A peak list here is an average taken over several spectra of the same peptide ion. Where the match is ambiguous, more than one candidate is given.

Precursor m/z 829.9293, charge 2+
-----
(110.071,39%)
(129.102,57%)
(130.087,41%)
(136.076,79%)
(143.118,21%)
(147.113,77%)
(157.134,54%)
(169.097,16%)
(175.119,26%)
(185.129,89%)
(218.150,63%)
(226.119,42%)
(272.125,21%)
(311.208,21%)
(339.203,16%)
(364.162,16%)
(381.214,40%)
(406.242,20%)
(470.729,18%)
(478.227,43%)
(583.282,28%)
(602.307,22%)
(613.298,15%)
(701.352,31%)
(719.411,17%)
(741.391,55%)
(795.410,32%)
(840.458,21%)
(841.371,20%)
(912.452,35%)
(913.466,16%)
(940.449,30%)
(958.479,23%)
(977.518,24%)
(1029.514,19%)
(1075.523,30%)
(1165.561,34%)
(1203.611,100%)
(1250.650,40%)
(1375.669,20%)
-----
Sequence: LAVGDPEHVPAGIYAK, carrying a sodium ion in place of a proton (+21.982 Da) at an undetermined site, probability 99%
Source protein: Molybdate-binding protein ModA (modA, P37329)
Position in protein: 139-154
Taxon: Escherichia coli
Ion assignments: y1 at 147.113, y2 at 218.150, y3 at 381.214, y7 at 719.411, y11 at 1203.611, y11++ at 602.307, y13 at 1375.669, b2 at 185.129, b8 at 841.371, b9 at 940.449, b9++ at 470.729, b12 at 1165.561, b12++ at 583.282, y1-H2O at 129.102, y1-NH3 at 130.087, a2 at 157.134, a9 at 912.452, int(PA) at 169.097, int(PAG) at 226.119, int(VGD) at 272.125, int(PAGI) at 339.203, imm(H) at 110.071, imm(Y) at 136.076, a9 iso1 at 913.466

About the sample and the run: The sample analysed here came from Escherichia coli. Precursors were fragmented using HCD.